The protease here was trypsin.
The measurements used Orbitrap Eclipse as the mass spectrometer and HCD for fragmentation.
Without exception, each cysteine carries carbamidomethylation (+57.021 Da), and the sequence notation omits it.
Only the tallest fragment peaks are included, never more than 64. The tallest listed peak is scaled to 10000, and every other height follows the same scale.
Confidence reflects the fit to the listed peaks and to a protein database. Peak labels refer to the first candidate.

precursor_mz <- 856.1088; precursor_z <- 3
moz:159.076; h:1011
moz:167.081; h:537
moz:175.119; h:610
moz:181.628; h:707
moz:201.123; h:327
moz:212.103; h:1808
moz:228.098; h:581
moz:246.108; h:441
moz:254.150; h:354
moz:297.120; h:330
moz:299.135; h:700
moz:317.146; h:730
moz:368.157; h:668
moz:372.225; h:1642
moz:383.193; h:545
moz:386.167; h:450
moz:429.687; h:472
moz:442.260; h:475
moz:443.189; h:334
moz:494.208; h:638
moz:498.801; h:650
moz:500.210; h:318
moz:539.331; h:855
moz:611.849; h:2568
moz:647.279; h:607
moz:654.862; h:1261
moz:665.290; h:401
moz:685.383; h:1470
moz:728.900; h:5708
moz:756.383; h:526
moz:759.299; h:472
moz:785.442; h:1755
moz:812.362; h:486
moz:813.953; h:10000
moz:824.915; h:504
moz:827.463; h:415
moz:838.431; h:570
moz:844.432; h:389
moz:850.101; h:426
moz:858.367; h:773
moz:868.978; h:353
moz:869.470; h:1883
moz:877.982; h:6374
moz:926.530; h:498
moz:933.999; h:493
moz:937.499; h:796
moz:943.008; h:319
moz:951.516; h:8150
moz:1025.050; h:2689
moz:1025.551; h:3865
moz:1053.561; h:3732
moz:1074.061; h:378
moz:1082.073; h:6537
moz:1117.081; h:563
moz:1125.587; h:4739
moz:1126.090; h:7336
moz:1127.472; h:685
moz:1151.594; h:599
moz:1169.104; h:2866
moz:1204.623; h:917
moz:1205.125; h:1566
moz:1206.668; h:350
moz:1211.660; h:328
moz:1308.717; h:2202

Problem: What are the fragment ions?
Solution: b2 159.076, y1 175.119, internal IS 201.123, b3-H2O 212.103, internal SAS-H2O 228.098, internal SAS 246.108, b4-H2O 299.135, b4 317.146, b5-H2O 386.167, y8^2 442.260, b6-H2O 443.189, y9^2 498.801, b7-H2O 500.210, y5 539.331, y11^2 611.849, b8-H2O 647.279, b8 665.290, y12^2 685.383, y13^2 728.900, y14^2 785.442, b9 812.362, y15^2 813.953, prec-H2O^3 850.101, y16-H2O^2 868.978, y16-NH3^2 869.470, y16^2 877.982, y17-NH3^2 943.008, y17^2 951.516, y18^2 1025.050, y18^2 13C 1025.551, y19^2 1053.561, y20^2 1082.073, y21-NH3^2 1117.081, y21^2 1125.587, y21^2 13C 1126.090, y22^2 1169.104, y23^2 1204.623, y23^2 13C 1205.125

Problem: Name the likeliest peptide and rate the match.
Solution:
1. ASASSGGFFQGISFPEISTRPPLGR - 99%